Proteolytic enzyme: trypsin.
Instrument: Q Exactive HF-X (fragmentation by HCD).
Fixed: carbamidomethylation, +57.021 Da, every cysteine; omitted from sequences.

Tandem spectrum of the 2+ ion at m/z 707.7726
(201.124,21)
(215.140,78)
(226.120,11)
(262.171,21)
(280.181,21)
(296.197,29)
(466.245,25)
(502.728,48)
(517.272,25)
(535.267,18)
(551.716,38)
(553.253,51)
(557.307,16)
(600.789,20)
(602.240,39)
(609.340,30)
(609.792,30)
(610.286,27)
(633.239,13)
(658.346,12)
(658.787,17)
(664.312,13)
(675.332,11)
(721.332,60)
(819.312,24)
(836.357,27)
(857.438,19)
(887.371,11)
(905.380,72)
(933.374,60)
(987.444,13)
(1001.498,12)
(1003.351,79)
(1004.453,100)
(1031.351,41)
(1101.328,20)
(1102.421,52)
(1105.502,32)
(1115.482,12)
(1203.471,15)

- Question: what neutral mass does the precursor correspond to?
  The neutral mass is 1413.531 Da, from (m/z − 1.00728) × 2.

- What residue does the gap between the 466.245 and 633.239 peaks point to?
  A residue mass of 166.998, that of serine (S) with phosphorylation, matches the observed gap of 166.994.

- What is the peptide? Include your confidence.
  LTVS(+79.97)DGES(+79.97)GEEK(+4.03) (0.99)

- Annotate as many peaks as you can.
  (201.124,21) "internal-TV"
(215.140,78) "b(2)"
(226.120,11) "unknown"
(262.171,21) "y(2)-18"
(280.181,21) "y(2)"
(296.197,29) "b(3)-18"
(466.245,25) "y(4)"
(502.728,48) "unknown"
(517.272,25) "unknown"
(535.267,18) "y(5)-98"
(551.716,38) "y(10)-98^2+"
(553.253,51) "unknown"
(557.307,16) "unknown"
(600.789,20) "unknown"
(602.240,39) "y(11)-98^2+"
(609.340,30) "unknown"
(609.792,30) "unknown"
(610.286,27) "unknown"
(633.239,13) "y(5)"
(658.346,12) "unknown"
(658.787,17) "precursor-98^2+"
(664.312,13) "y(6)-98"
(675.332,11) "unknown"
(721.332,60) "y(7)-98"
(819.312,24) "y(7)"
(836.357,27) "y(8)-98"
(857.438,19) "unknown"
(887.371,11) "unknown"
(905.380,72) "unknown"
(933.374,60) "unknown"
(987.444,13) "unknown"
(1001.498,12) "unknown"
(1003.351,79) "y(9)-98"
(1004.453,100) "unknown"
(1031.351,41) "unknown"
(1101.328,20) "y(9)"
(1102.421,52) "y(10)-98"
(1105.502,32) "unknown"
(1115.482,12) "unknown"
(1203.471,15) "y(11)-98"

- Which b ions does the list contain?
  b2.

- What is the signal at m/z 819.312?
  Ion y(7) is the peak at m/z 819.312: the last 7 residues (GESGEEK), charge 1+.

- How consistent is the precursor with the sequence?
  The error is +3.9 ppm, given a calculated m/z of 707.7699.

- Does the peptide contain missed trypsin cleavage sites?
  Missed sites: 0.